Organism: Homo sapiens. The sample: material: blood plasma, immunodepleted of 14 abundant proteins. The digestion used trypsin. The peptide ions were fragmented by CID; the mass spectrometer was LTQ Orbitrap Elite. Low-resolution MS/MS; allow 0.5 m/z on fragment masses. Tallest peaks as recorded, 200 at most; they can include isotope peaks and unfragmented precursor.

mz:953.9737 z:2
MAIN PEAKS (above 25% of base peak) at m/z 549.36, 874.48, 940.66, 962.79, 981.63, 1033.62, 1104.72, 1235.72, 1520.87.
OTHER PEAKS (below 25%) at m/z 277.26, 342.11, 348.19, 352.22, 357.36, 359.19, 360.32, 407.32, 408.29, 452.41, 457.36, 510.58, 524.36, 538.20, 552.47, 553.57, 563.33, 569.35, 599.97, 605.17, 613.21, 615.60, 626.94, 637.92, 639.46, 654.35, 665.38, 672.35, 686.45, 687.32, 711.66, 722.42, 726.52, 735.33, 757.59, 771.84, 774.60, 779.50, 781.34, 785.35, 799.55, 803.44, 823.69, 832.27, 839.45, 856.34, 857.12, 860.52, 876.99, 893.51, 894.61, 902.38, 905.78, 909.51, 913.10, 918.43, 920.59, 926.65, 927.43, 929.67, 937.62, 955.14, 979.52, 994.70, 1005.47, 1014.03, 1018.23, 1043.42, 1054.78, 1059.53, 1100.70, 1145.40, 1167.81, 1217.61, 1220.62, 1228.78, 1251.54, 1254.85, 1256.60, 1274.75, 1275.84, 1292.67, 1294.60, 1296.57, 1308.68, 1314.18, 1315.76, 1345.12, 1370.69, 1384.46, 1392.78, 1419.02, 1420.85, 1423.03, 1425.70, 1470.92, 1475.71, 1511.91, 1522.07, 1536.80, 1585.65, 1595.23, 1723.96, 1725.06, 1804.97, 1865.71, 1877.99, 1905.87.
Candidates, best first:
* DEAAN[Deamidated]GLMAAYLAQAGLAR	0.95
Error: +3.9 ppm | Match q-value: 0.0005 | From protein: Collectin-11 (COLEC11, Q9BWP8) | Residues: 182-200 | Species: Homo sapiens | Observed mass: 1905.933 Da | Order not shown by the fragments: D1-E2, N5-L7, A15-R19
Fragment ions: y(7) 686.45, y(8) 799.55, y(9) 962.79, y(10) 1033.62, y(11) 1104.72, y(12) 1235.72, y(15) 1520.87, y(17)++ 832.27, b(7) 672.35, b(8) 803.44, b(9) 874.48, b(13) 1292.67, b(14) 1420.85, b(7)-H2O 654.35, b(8)-H2O 785.35, b(9)-H2O 856.34, b(10)-H2O 927.43, y(15) M+1 1522.07